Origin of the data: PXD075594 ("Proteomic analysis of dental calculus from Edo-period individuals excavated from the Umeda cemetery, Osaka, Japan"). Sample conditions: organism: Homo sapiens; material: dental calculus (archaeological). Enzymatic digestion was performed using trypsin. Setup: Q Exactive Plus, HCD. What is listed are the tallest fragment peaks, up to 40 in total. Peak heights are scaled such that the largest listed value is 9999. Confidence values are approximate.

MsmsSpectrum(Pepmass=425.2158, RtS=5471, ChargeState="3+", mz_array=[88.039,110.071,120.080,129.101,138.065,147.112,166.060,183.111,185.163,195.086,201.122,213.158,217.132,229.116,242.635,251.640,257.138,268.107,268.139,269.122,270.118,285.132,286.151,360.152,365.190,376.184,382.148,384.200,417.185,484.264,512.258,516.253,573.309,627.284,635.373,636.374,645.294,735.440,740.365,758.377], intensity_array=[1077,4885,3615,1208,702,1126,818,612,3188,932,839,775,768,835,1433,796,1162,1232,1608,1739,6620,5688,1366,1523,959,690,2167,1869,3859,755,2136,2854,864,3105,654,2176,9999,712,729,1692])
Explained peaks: y(3) +HGG at 270.12 | y(4) +F at 417.19 | y(5) +V at 516.25 | b(2) +ER at 286.15 | b(5) +PFD at 645.29 | b(6) +L at 758.38 | b(2)-H2O at 268.14 | b(2)-NH3 at 269.12 | b(3)-H2O at 365.19 | b(4)-H2O at 512.26 | b(5)-H2O at 627.28 | b(6)-H2O at 740.37 | internal LV-CO at 185.16 | internal HG at 195.09 | internal DL-CO at 201.12 | internal LV at 213.16 | internal DL at 229.12 | internal FH-CO at 257.14 | internal FH at 285.13 | internal PFD at 360.15 | internal FDL at 376.18 | internal VFH at 384.20 | Imm-D at 88.04 | Imm-H at 110.07 | Imm-F at 120.08
Putative peptide: ERPFDLVFHGG (prob. 0.99)
Elemental formula: C59H84N16O16; Mass error: +0.4 ppm; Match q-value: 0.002; Precursor neutral mass: 1272.626 Da; Cleavage: one end was not made by the enzyme